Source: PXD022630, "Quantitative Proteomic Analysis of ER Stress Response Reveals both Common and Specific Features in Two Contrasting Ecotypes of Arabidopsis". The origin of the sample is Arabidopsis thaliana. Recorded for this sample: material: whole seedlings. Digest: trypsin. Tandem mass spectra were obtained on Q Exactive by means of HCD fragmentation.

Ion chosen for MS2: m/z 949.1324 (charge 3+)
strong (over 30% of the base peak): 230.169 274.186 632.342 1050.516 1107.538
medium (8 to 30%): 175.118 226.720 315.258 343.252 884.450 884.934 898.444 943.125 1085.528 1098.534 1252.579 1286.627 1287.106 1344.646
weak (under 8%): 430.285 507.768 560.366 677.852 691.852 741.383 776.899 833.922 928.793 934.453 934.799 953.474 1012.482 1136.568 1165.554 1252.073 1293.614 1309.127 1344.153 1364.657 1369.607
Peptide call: not identified
Neutral mass: 2844.375 Da